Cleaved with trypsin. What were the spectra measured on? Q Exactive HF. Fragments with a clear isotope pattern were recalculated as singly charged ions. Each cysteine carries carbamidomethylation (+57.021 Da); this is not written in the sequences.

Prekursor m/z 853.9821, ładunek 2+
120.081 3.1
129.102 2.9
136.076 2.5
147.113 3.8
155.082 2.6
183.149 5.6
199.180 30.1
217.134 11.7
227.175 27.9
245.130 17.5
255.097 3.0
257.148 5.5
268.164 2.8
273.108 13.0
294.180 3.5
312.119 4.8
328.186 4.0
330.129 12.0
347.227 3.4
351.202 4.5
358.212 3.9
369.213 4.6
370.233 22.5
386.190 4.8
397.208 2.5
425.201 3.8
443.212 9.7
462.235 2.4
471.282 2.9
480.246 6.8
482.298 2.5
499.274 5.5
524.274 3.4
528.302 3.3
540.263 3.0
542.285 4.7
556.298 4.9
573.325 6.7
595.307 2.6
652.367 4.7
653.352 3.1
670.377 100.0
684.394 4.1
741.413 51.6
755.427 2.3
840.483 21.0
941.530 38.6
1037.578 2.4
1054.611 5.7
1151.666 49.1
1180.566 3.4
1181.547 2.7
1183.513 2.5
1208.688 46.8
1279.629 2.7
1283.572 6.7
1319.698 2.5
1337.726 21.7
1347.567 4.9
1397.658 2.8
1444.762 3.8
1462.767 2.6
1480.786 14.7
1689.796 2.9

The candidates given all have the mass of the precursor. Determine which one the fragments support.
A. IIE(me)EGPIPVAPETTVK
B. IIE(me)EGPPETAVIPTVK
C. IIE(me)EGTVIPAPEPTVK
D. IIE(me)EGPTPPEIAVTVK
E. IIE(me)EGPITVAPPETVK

E, that is, IIE(me)EGPITVAPPETVK. Matched fragment ions of the b and y series: 13 for A, 12 for B, 14 for C, 12 for D and 18 for E.

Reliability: 90%
What each peak is: 129.102 = y1-H2O; 147.113 = y1; 155.082 = int GP; 199.180 = a2; 227.175 = b2; 255.097 = int E(me)E-H2O; 257.148 = int IE(me); 268.164 = int GPI; 273.108 = int E(me)E; 312.119 = int E(me)EG-H2O; 330.129 = int E(me)EG; 347.227 = y3; 369.213 = int GPIT; 370.233 = b3; 386.190 = int IE(me)E; 397.208 = int EGPI; 425.201 = int PPET; 443.212 = int IE(me)EG; 471.282 = a4; 482.298 = int PITVA; 499.274 = b4; 524.274 = int PPETV; 528.302 = a5; 556.298 = b5; 573.325 = y5; 652.367 = y6-H2O; 653.352 = b6; 670.377 = y6; 741.413 = y7; 840.483 = y8; 941.530 = y9; 1037.578 = b10; 1054.611 = y10; 1151.666 = y11; 1208.688 = y12; 1337.726 = y13; 1462.767 = y14-H2O; 1480.786 = y14